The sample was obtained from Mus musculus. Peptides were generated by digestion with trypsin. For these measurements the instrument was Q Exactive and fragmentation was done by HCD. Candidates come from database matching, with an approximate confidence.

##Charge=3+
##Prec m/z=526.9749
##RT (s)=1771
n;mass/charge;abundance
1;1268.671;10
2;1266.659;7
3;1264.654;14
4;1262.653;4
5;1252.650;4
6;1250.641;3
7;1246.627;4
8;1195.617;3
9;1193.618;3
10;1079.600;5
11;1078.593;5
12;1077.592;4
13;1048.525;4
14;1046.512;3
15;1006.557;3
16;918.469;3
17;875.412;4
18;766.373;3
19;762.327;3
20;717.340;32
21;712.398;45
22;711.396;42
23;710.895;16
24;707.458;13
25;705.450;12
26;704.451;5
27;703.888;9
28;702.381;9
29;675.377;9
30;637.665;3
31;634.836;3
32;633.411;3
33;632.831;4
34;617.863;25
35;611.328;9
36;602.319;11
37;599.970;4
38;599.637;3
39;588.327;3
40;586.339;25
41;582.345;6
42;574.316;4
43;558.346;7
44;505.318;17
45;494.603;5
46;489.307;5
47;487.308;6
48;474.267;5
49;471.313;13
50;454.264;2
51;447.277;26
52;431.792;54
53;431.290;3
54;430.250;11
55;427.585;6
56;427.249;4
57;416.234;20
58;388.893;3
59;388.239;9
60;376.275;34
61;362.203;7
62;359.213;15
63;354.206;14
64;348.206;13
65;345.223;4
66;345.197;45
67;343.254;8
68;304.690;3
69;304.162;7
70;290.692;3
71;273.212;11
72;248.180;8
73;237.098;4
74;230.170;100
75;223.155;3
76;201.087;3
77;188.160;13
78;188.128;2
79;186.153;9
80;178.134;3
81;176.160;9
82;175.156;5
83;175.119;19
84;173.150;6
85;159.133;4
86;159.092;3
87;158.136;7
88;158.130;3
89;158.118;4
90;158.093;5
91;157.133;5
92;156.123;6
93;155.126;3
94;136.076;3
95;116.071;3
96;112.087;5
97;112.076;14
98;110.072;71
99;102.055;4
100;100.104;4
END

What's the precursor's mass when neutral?
1577.903 Da [(m/z − 1.00728) × 3].

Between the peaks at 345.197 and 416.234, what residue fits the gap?
Gap 71.037: alanine (A), residue mass 71.037.

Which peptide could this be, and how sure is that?
#1 [+229.1629]-DAWDK[+229.1629]EK[+229.1629] [confident]

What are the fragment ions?
102.055: immonium E
159.092: immonium W
230.170: tag ion
345.197: b1
376.275: y1
388.239: a2
416.234: b2
431.792: y3^2
487.308: y2-18
489.307: y4^2
505.318: y2
574.316: a3
582.345: y5^2
602.319: b3
617.863: y6^2
717.340: b4

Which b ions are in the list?
b1, b2, b3 and b4.

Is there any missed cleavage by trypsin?
Missed cleavage count: 1; located after K5.

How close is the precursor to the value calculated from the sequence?
The deviation from the calculated m/z of 526.9747 is +0.4 ppm.

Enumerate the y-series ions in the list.
y1, y2, y3, y4, y5 and y6.